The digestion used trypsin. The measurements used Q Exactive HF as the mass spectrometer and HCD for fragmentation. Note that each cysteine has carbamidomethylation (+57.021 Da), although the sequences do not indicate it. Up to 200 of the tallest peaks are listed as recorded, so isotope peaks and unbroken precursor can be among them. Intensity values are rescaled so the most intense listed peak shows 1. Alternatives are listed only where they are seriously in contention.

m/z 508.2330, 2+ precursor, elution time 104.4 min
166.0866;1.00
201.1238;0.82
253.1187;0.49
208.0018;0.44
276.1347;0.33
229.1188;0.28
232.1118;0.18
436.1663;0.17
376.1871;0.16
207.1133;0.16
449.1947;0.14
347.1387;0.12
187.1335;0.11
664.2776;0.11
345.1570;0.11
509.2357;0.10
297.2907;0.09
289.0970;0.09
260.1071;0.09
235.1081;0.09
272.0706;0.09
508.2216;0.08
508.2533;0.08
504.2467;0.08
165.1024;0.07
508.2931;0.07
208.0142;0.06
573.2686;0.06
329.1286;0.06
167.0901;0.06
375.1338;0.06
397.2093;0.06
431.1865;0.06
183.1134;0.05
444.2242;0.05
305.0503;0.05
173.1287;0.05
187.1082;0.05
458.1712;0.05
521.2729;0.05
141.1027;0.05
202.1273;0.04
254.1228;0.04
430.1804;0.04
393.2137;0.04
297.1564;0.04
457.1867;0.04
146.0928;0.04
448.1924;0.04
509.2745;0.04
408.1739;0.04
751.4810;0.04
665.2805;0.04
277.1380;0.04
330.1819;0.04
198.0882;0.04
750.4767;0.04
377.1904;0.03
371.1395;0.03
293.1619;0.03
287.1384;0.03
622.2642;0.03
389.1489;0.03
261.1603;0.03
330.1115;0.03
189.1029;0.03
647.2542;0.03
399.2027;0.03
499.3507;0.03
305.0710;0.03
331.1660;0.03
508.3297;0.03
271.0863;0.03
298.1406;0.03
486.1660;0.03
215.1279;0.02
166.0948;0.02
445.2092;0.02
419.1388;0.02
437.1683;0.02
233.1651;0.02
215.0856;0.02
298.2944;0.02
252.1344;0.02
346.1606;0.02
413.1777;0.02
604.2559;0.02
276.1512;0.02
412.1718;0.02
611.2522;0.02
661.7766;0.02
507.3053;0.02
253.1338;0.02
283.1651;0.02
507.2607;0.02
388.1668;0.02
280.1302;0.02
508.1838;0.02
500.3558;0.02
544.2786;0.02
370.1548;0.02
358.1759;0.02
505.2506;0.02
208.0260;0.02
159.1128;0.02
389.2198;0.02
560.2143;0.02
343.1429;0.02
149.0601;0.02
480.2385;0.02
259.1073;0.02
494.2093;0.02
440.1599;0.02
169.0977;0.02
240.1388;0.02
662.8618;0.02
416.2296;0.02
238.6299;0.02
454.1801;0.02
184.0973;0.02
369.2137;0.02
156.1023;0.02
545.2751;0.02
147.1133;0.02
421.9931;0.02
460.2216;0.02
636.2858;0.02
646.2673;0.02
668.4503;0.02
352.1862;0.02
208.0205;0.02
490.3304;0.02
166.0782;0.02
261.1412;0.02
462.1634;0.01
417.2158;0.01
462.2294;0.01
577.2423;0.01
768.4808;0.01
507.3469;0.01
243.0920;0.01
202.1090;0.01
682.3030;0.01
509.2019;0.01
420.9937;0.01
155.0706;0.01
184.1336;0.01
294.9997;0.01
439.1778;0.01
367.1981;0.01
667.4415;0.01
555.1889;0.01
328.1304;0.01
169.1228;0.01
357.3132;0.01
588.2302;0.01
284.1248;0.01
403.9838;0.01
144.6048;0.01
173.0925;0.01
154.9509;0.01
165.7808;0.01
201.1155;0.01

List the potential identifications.
* DLFQCVSF [98%]

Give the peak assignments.
y1: 166.0866
y2: 253.1187
y3: 352.1862
b2: 229.1188
b3: 376.1871
b4: 504.2467
b5: 664.2776
y2-H2O: 235.1081
y4-H2O: 494.2093
y5-H2O: 622.2642
b3-H2O: 358.1759
b5-H2O: 646.2673
b5-NH3: 647.2542
a2: 201.1238
a5: 636.2858
int. VS-CO: 159.1128
int. VS-H2O: 169.0977
int. VS: 187.1082
int. CV-CO: 232.1118
int. LF-CO: 233.1651
int. CV: 260.1071
int. LF: 261.1603
int. FQ: 276.1347
int. QC: 289.0970
int. CVS-H2O: 329.1286
int. CVS: 347.1387
int. QCV: 388.1668
int. LFQ: 389.2198
int. FQC: 436.1663
y1 isotope: 167.0901
a2 isotope: 202.1273
y2 isotope: 254.1228
int. FQ isotope: 277.1380
b3 isotope: 377.1904
int. FQC isotope: 437.1683
b4 isotope: 505.2506
b5 isotope: 665.2805

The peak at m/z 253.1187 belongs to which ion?
m/z 253.1187 is y2: the last 2 residues (SF), charge 1+.

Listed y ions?
y1, y2 and y3.